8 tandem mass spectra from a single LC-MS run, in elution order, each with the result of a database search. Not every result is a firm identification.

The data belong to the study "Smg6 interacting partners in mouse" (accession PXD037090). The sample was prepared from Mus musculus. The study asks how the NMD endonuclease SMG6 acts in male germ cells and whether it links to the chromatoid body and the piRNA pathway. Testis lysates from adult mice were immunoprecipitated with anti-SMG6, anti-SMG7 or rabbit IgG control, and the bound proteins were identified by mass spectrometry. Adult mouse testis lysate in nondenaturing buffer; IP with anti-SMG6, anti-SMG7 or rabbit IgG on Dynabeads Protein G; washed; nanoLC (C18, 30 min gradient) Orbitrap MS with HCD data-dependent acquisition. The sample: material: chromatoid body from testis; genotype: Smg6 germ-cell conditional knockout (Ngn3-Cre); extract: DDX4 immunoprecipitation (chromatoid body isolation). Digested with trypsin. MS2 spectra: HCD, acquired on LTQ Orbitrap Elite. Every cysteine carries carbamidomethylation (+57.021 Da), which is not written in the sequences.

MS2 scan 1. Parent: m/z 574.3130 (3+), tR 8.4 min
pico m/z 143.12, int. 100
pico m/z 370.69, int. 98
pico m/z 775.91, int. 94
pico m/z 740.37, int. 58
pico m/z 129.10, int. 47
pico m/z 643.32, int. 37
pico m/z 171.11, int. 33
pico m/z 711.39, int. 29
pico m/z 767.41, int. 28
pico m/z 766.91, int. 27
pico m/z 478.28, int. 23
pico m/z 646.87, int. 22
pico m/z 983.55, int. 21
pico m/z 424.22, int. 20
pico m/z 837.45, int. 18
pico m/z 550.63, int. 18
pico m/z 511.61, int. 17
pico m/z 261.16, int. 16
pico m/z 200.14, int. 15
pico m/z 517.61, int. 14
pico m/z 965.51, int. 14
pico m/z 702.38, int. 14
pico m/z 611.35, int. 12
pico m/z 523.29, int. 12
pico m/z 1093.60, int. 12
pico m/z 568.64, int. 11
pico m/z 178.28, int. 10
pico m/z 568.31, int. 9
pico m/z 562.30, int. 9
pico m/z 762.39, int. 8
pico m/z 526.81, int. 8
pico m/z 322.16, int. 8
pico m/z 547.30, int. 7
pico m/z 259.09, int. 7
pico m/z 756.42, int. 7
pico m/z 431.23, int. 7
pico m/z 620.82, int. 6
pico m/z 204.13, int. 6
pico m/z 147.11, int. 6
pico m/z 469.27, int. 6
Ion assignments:
- a2, 143.12
- y15++, 775.91
- y1-H2O, 129.10
- b2, 171.11
- y14++, 711.39
- y15-H2O++ M+1, 767.41
- y15-H2O++, 766.91
- y13++, 646.87
- y4, 424.22
- y9, 837.45
- y16+++, 550.63
- y3, 261.16
- y15+++, 517.61
- y10, 965.51
- y14-H2O++, 702.38
- y12++, 611.35
- y5, 523.29
- y11, 1093.60
- p-NH3+++, 568.64
- p-H2O+++, 568.31
- y11++, 547.30
- internal EE, 259.09
- b7, 756.42
- y2, 204.13
- y1, 147.11
Leading candidate: AVEEAKKQGGTVVYGGK
Probability: 0.99
Bond coverage: 13 of 16 | Protein's organism: Mus musculus | Order taken from the database: G9-V12
Looks chimeric with: AKIQDKEGIPPDQQR [z=3] - b2 200.14, y3 431.23, y5 643.32, y6 740.37, b9 983.55

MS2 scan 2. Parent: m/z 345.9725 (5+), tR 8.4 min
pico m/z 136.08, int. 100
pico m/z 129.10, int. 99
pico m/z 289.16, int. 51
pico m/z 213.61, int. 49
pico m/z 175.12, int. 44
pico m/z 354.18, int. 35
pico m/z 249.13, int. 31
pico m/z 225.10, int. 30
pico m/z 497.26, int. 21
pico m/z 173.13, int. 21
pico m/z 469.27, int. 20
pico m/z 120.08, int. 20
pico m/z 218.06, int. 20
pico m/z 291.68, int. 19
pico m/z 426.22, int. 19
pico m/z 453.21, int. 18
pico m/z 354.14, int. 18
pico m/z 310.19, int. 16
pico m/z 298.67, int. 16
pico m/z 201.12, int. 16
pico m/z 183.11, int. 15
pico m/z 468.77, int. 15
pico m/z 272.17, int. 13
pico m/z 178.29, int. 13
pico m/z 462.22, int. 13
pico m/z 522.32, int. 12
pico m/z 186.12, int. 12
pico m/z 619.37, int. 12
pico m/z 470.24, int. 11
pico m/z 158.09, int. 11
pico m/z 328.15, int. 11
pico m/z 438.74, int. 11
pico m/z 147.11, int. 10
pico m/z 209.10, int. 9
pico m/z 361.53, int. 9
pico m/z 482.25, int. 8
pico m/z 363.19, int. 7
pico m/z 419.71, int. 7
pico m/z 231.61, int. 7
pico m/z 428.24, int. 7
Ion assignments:
- imm Y, 136.08
- y3, 289.16
- y4++, 213.61
- y1, 175.12
- y7-H2O++, 354.18
- y5++, 249.13
- b2, 225.10
- y5, 497.26
- y4, 426.22
- b4, 453.21
- b3, 354.14
- y6++, 298.67
- y1-NH3, 158.09
- internal AH, 209.10
- y7++, 363.19
- b8++, 419.71
Leading candidate: SHEVKAEGYEVAHGGR
Probability: 0.99
Bond coverage: 10 of 15 | Protein's organism: Mus musculus | Order taken from the database: S1-H2, K5-G8

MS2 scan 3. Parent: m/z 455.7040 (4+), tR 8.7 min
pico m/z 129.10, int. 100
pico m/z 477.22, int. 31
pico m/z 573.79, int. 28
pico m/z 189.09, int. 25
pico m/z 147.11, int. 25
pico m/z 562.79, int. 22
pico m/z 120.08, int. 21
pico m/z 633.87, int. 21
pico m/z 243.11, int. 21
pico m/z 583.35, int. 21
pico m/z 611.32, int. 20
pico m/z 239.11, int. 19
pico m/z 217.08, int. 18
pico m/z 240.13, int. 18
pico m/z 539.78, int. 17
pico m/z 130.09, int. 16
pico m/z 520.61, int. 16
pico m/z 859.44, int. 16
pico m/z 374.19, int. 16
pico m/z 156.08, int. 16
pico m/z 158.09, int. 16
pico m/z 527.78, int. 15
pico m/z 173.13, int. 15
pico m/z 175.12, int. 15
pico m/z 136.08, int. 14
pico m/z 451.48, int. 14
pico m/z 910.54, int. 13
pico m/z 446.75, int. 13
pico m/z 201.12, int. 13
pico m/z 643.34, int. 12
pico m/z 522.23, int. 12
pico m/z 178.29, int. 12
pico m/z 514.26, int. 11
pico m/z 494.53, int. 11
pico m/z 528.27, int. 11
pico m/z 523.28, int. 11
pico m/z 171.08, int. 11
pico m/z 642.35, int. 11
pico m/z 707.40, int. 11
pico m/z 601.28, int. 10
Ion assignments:
- y4, 477.22
- imm F, 120.08
- y2, 243.11
- y4++, 239.11
- y1, 156.08
- a2, 158.09
Leading candidate: NAAHQNKFGEDMPHSH
Probability: 0.90
Bond coverage: 3 of 15 | Protein's organism: Mus musculus | Order taken from the database: N1-M12, P13-H14

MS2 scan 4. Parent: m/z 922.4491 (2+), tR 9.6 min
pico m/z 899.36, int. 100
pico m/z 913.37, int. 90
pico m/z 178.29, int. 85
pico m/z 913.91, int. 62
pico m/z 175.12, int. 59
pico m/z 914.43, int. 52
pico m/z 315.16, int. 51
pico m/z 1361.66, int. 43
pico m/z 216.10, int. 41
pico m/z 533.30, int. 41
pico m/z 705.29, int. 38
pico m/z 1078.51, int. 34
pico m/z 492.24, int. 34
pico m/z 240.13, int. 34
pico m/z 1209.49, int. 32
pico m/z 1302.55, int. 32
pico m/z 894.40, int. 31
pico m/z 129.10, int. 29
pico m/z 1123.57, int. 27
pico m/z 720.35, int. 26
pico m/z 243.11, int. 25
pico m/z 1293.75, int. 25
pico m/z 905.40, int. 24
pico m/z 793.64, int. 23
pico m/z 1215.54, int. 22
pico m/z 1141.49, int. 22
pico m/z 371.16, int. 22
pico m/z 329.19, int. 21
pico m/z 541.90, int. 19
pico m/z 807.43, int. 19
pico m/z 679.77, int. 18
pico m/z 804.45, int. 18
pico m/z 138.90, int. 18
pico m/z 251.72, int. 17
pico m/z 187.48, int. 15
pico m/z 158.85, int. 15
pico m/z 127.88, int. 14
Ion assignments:
- y1, 175.12
- b3, 315.16
- b2, 216.10
- y5, 533.30
- y10, 1078.51
Leading candidate: TNVINSHTNQSDGSTLR
Probability: 0.90
Bond coverage: 5 of 16 | Protein's organism: Mus musculus | Order taken from the database: T1-N2, I4-H7, T8-D12, G13-L16

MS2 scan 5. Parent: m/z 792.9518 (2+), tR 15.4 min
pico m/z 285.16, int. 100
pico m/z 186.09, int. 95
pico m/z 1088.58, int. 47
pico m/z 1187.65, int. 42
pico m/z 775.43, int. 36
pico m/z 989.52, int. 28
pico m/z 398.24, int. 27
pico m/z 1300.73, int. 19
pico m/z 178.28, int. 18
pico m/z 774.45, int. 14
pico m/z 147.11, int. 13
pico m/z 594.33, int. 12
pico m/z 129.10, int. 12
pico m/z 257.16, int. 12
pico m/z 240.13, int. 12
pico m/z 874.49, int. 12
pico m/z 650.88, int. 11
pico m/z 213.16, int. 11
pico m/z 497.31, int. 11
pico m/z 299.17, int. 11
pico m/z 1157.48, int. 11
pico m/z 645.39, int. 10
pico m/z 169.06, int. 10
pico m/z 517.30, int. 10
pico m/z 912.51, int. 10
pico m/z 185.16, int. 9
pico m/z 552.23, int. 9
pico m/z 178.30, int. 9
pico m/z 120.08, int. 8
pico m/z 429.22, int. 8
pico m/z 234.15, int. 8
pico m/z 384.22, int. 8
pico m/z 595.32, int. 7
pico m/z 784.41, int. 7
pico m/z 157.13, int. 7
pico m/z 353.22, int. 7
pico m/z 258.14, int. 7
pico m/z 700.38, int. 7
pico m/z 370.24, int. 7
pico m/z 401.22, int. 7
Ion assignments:
- b3, 285.16
- b2, 186.09
- y9, 1088.58
- y10, 1187.65
- y8, 989.52
- b4, 398.24
- y1, 147.11
- y10++, 594.33
- y1-H2O, 129.10
- a3, 257.16
- y7, 874.49
- y11++, 650.88
- internal VI, 213.16
- b5, 497.31
- y5, 645.39
- b2-NH3, 169.06
- y4, 517.30
- internal VI-CO, 185.16
- y2-H2O, 258.14
- a4, 370.24
Leading candidate: ANVIVVDTQKQLEK
Probability: 0.99
Bond coverage: 9 of 13 | Protein's organism: Mus musculus | Order taken from the database: A1-N2, T8-Q9, Q11-E13

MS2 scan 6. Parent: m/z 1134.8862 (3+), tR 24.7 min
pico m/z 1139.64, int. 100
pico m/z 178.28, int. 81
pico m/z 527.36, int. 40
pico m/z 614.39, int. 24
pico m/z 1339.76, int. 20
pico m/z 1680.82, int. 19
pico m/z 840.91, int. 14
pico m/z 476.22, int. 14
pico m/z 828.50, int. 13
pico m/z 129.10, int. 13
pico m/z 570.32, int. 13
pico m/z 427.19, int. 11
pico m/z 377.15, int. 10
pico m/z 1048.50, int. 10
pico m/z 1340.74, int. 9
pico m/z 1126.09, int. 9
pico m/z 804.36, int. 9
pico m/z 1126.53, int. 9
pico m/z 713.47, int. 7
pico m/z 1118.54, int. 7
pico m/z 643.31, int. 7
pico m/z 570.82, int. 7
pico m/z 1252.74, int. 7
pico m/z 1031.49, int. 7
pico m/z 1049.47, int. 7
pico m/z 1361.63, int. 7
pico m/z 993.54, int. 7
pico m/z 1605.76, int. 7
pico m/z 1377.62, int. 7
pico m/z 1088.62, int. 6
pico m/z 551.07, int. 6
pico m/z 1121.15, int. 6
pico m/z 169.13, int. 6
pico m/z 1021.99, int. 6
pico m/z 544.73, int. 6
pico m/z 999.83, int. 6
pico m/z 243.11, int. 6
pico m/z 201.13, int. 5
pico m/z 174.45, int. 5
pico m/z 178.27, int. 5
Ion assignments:
- y11, 1139.64
- y5, 527.36
- y6, 614.39
- y13, 1339.76
- y8, 828.50
- y1-H2O, 129.10
- y11++, 570.32
- internal PDVD, 427.19
- b9, 1048.50
- y22-NH3++, 1126.09
- y7, 713.47
- y12, 1252.74
- b13, 1377.62
- internal NQ, 243.11
- internal SL, 201.13
Leading candidate: LMKDEACSLSGANSELDNQSLPDVDVSPGLLK
Probability: 0.90
Bond coverage: 9 of 31 | Protein's organism: Mus musculus | Order taken from the database: L1-L9, S10-N13, S14-Q19, P22-V24, P28-K32

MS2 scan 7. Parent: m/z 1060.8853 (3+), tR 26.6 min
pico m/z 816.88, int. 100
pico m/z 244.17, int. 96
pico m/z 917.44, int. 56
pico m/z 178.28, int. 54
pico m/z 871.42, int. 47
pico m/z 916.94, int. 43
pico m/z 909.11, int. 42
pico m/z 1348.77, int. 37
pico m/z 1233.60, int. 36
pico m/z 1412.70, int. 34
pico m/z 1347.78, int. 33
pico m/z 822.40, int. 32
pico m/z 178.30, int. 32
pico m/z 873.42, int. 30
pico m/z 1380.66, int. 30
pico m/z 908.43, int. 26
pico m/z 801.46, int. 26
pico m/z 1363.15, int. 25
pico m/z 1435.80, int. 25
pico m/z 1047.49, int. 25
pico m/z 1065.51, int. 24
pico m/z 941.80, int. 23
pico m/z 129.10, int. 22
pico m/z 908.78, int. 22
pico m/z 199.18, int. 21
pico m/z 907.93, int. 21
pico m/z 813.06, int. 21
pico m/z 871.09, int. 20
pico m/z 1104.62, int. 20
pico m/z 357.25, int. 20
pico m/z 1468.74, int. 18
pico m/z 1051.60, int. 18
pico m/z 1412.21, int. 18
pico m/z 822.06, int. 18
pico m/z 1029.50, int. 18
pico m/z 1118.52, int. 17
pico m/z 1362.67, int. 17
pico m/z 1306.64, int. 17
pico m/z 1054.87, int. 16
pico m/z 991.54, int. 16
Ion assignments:
- b17++, 917.44
- y11 M+1, 1348.77
- y11, 1347.78
- b17-H2O++, 908.43
- y1-H2O, 129.10
- p-H2O+++, 1054.87
Leading candidate: M[+15.9949]GKLISATVHEDGYEVSIRLNYIQVSNK
Probability: 0.60

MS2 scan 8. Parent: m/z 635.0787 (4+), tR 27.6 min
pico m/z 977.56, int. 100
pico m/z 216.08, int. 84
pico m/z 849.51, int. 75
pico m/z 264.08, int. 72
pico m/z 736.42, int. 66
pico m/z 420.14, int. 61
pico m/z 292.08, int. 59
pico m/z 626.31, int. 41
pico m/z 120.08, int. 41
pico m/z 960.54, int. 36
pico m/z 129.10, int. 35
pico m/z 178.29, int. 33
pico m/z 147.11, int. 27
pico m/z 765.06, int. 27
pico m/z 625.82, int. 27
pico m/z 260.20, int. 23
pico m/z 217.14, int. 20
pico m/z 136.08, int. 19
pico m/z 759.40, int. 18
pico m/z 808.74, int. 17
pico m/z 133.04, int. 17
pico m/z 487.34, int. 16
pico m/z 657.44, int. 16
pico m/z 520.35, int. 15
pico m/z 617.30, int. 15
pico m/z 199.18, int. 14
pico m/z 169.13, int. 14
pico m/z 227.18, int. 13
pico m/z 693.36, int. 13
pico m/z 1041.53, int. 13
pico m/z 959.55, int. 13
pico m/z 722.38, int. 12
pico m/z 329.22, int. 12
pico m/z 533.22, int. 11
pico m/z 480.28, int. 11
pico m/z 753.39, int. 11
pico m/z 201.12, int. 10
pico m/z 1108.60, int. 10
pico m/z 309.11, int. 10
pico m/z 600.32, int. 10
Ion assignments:
- imm F, 120.08
- y1-H2O, 129.10
- y1, 147.11
- y20+++, 765.06
- a2, 217.14
- imm Y, 136.08
- y21+++, 808.74
- y4, 487.34
- y6, 657.44
- y6++, 329.22
Leading candidate: LMESHGFEEYMKELGVGLALRK
Probability: 0.60
Looks chimeric with: CMQLTDFILK [z=2] - y2 260.20, b2 292.08, b3 420.14, y4 520.35, b4 533.22, y6 736.42, y7 849.51, y8 977.56, y9 1108.60